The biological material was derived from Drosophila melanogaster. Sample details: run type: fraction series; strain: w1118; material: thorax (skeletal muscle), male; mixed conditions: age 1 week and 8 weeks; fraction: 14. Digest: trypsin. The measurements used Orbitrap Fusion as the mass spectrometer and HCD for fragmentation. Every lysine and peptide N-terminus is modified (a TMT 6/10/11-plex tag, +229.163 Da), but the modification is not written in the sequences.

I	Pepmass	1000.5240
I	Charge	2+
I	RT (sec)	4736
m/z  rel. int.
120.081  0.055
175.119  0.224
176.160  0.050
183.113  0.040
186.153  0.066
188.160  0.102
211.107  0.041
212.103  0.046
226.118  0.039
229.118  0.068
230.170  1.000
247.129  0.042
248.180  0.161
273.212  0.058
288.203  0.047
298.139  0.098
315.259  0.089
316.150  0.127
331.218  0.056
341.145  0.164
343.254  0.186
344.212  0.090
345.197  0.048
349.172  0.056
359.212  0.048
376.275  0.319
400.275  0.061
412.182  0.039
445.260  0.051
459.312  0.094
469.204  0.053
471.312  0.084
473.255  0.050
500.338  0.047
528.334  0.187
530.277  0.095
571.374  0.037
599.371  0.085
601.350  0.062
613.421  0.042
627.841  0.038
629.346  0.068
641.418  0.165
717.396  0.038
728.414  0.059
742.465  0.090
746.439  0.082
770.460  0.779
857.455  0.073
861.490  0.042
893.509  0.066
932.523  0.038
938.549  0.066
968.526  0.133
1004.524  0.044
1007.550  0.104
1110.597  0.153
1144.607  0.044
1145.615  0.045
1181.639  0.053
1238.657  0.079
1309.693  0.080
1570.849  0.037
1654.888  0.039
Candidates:
#1 NEGVVEFASLSDM[Oxidation]K: 90%
Modified residues: oxidation on M13; Calculated mass: 1999.0338 Da; Error: -0.2 ppm; Matched intensity: 34%; Bond coverage: 8 of 13; Protein's organism: Drosophila melanogaster; Observed mass: 1999.033 Da; Order taken from the database: A8-M13
Interpreted peaks: 120.081 [immonium F], 230.170 [intact tag], 344.212 [b1], 376.275 [y1], 445.260 [a2], 459.312 [y2-CH4SO], 473.255 [b2], 530.277 [b3], 601.350 [a4], 629.346 [b4], 728.414 [b5], 857.455 [b6], 861.490 [y6-CH4SO], 932.523 [y7-CH4SO], 968.526 [precursor-CH4SO++], 1004.524 [b7]